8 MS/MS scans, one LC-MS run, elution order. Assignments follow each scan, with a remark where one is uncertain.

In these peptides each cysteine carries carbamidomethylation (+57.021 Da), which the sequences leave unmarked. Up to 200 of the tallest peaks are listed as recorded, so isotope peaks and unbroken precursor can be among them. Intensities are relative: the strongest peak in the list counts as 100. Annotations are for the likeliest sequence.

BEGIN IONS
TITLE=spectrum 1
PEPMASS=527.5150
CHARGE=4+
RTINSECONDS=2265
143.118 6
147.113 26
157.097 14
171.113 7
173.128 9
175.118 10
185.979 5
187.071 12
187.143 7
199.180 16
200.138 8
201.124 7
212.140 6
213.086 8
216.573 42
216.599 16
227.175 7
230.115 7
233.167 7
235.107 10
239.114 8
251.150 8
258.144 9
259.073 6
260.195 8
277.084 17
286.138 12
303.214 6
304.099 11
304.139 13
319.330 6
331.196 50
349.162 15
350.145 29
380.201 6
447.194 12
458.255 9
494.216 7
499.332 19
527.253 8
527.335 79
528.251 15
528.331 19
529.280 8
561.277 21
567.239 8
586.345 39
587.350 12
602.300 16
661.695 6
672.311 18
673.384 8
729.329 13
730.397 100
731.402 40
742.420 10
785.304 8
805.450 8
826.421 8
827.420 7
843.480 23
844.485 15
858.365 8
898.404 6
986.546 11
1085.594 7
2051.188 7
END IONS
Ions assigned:
y1	147.11
y2	303.21
y4	586.35
y5	673.38
y6	730.40
y7	843.48
b2	230.12
b5	561.28
y9-H2O	1085.59
b2-NH3	213.09
b3-H2O	349.16
b3-NH3	350.15
b4-NH3	447.19
b6-NH3	672.31
b7-NH3	729.33
b8-NH3	858.37
b9-NH3^2+	494.22
b10-H2O^2+	567.24
int LG-CO	143.12
int LG	171.11
int GE	187.07
int LL-CO	199.18
int LL	227.18
int TH	239.11
int LGS	258.14
int EM(ox)-H2O	259.07
int EM(ox)	277.08
y4 iso1	587.35
y6 iso1	731.40
y7 iso1	844.49
Interpretation: QTHPPQGEEM(ox)LLGSPWRK [90%]
Modifications: oxidation on M10; Matched intensity: 51%; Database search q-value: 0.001

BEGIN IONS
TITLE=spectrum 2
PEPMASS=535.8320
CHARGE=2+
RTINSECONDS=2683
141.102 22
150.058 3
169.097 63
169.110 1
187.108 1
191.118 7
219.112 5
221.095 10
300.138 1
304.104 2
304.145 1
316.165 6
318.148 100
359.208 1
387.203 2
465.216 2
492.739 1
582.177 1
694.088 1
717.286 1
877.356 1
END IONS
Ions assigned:
b3	387.20
a3	359.21
Interpretation: ERTTIILPK [60%]

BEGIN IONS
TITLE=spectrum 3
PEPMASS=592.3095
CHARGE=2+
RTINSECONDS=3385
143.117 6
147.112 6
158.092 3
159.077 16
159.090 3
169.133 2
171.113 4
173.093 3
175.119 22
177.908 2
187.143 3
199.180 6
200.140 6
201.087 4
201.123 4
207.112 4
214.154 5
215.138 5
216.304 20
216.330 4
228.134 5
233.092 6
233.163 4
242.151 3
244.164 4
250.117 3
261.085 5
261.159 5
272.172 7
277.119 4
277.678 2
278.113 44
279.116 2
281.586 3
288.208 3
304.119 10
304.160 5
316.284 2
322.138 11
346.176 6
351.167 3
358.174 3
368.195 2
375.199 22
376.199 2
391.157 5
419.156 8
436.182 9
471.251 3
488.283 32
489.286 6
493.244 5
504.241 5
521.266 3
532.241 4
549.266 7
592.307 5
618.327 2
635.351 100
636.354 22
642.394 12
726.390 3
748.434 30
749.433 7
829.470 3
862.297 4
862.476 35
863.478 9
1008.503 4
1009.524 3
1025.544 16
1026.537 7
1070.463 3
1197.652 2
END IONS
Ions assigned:
y1	175.12
y2	304.16
y3	375.20
y4	488.28
y5	635.35
y6	748.43
y7	862.48
y8	1025.54
b2	159.08
b3	322.14
b4	436.18
b5	549.27
y1-NH3	158.09
y3-NH3	358.17
y4-NH3	471.25
y5-NH3	618.33
b4-NH3	419.16
b5-NH3	532.24
parent^2+	592.31
int AE-CO	173.09
int NI-CO	200.14
int AE	201.09
int NI	228.13
int IF-CO	233.16
int YN-CO	250.12
int IF	261.16
int YN	278.11
int YN iso1	279.12
y3 iso1	376.20
y4 iso1	489.29
y5 iso1	636.35
y6 iso1	749.43
y7 iso1	863.48
Interpretation: SAYNIFIAER [99%]
Modifications: none; Matched intensity: 70%; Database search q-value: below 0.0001

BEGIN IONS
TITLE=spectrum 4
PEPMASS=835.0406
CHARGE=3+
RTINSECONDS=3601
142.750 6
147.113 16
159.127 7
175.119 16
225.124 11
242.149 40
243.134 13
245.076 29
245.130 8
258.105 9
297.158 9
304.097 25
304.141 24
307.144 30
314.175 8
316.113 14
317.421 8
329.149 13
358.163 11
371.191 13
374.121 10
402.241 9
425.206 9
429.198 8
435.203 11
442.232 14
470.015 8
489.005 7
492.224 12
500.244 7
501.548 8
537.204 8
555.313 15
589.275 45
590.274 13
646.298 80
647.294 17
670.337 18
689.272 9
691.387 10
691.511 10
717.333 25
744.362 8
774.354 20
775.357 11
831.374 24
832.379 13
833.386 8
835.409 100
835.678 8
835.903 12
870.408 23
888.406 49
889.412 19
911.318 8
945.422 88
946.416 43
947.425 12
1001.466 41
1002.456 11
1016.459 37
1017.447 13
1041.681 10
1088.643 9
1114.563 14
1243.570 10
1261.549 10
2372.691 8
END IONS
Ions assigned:
y1	147.11
y2	307.14
y4	435.20
y5	492.22
y6	589.28
y7	646.30
y8	717.33
y9	774.35
y10	831.37
y11	888.41
y12	945.42
y13	1016.46
b2	242.15
b3	371.19
b4	442.23
b5	555.31
b6	670.34
b8	870.41
b9	1001.47
b10	1114.56
b11	1243.57
b2-NH3	225.12
b4-NH3	425.21
int LE	243.13
int ED	245.08
int ML	245.13
int DAE	316.11
int QEA	329.15
int LED	358.16
int EDE	374.12
int EALD	429.20
y6 iso1	590.27
y9 iso1	775.36
y10 iso1	832.38
y10 iso2	833.39
y11 iso1	889.41
Interpretation: LQEALDAEMLEDEAGGGGAGPGGACK [99%]
Modifications: only the fixed ones; Matched intensity: 64%; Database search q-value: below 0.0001

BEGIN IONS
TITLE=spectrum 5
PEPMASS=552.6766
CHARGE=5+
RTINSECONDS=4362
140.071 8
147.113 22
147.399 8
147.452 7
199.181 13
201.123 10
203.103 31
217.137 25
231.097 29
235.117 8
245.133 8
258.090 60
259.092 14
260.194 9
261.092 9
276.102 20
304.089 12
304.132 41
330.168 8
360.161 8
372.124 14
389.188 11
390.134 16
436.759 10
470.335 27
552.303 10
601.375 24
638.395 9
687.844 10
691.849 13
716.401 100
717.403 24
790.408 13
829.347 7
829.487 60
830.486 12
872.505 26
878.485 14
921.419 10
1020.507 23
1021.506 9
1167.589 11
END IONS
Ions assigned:
y1	147.11
y2	260.19
y5	638.40
y7	872.51
y7^2+	436.76
b2	231.10
b3	330.17
b8	921.42
b9	1020.51
b10	1167.59
y11-H2O^2+	687.84
a2	203.10
int EEM-H2O	372.12
int EEM	390.13
b9 iso1	1021.51
Interpretation: TEVVEHPEVFTVEEMMPHIQHLK [90%]
Modifications: none; Matched intensity: 29%; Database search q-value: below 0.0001

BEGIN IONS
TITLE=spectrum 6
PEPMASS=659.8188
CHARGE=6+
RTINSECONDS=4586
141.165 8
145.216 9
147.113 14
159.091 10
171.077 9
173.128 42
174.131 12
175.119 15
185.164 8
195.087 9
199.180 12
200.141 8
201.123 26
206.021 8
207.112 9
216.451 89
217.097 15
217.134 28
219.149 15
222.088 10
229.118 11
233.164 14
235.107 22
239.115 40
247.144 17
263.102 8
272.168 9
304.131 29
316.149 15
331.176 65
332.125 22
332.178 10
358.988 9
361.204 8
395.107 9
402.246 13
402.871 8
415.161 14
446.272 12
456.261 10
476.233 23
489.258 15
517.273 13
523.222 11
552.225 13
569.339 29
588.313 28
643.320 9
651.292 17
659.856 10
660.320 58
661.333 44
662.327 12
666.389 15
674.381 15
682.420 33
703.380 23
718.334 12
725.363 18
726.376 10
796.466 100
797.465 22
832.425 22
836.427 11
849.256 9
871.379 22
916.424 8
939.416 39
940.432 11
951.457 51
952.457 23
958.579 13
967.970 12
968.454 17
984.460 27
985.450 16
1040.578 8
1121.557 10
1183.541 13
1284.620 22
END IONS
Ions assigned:
y1	175.12
y3	402.25
y4	517.27
y5	588.31
y6	725.36
y8	951.46
y8^2+	476.23
y10	1121.56
y11	1284.62
y17^2+	967.97
b2	239.12
b8	916.42
y8 iso1	952.46
Interpretation: THSDSKPYGPTSVSLDFSLPGMEHVYGIPEHADNLR [90%]
Modifications: none; Matched intensity: 18%; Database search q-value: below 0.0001

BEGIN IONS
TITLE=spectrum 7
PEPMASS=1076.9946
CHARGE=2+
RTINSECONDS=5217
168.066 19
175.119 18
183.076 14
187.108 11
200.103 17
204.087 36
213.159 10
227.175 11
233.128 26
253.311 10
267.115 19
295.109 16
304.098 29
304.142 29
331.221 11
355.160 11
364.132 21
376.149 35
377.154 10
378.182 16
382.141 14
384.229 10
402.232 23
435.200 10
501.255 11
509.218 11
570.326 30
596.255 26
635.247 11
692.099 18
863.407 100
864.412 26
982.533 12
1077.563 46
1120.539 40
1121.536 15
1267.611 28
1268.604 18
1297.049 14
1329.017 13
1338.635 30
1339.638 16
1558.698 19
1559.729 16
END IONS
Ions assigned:
y3	378.18
y4	509.22
y5	596.26
y8	863.41
y11	1120.54
y12	1267.61
y13	1338.64
b2	295.11
b3	382.14
b3-H2O	364.13
b6-NH3	635.25
a2	267.12
int SV	187.11
y8 iso1	864.41
y11 iso1	1121.54
y12 iso1	1268.60
y13 iso1	1339.64
Interpretation: MYSVNGYAFGSLPGLSMCAK [90%]
Modifications: only the fixed ones; Matched intensity: 45%; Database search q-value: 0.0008

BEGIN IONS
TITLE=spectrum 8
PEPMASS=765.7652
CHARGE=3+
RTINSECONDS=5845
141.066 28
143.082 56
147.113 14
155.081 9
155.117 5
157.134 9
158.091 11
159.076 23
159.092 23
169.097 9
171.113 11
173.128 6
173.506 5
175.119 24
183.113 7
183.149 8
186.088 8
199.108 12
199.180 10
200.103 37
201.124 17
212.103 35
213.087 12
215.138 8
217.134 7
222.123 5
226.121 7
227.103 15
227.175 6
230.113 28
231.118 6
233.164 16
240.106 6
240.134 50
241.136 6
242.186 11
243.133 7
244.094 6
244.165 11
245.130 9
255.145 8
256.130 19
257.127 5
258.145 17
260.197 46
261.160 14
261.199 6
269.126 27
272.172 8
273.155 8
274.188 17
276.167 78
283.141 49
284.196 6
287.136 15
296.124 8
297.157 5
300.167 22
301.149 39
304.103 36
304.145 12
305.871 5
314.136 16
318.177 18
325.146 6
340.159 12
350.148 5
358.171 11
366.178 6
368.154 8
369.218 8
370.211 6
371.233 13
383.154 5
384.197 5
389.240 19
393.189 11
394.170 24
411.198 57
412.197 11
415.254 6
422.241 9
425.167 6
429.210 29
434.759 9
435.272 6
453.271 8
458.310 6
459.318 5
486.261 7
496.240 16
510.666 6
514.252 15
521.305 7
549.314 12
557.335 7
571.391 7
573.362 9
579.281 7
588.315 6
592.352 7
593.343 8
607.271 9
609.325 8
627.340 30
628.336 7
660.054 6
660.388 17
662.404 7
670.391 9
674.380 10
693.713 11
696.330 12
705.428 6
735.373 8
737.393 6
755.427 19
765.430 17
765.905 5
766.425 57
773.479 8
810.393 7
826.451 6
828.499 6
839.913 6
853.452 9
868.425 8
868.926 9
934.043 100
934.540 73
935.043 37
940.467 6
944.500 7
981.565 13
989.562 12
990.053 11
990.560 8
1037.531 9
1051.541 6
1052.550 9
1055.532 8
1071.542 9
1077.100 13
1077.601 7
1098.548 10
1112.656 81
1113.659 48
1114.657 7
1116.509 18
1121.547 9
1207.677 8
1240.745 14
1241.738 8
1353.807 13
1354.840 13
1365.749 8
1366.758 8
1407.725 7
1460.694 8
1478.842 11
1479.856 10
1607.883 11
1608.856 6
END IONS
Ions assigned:
y2	260.20
y3	389.24
y5	573.36
y6	660.39
y7	773.48
y10	1112.66
y11	1240.75
y17^2+	934.04
y20^2+	1077.10
b2	143.08
b3	200.10
b4	301.15
b5	429.21
b11	1055.53
y2-H2O	242.19
y3-H2O	371.23
y8-NH3^2+	435.27
y18-NH3^2+	989.56
b4-H2O	283.14
b5-H2O	411.20
b11-H2O	1037.53
b17-NH3^2+	853.45
a4	273.16
int AGT-H2O	212.10
int AGT	230.11
int GTQ-H2O	269.13
int GTQ	287.14
int PDT-H2O	296.12
int PDT	314.14
int AGTQ	358.17
int TSIL	415.25
int PELL	453.27
int PDTSI	514.25
int AGT iso1	231.12
y2 iso1	261.20
b5-H2O iso1	412.20
y17^2+ iso1	934.54
y17^2+ iso2	935.04
y20^2+ iso1	1077.60
y10 iso1	1113.66
y10 iso2	1114.66
y11 iso1	1241.74
Interpretation: AAGTQPDTSILKPELLSAIEKL [99%]
Modifications: none; Matched intensity: 43%; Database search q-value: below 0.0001

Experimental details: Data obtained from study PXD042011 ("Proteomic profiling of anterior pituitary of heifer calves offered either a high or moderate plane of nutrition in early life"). The sample analysed here came from Bos taurus. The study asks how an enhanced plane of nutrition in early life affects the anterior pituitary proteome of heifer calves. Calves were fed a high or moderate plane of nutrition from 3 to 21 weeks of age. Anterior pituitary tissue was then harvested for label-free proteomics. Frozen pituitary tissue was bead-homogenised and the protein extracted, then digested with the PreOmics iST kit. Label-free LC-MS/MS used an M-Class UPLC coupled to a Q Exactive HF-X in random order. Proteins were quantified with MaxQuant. The sample: material: anterior pituitary; time: 21 weeks of age. For digestion, trypsin was used. The method of fragmentation was HCD.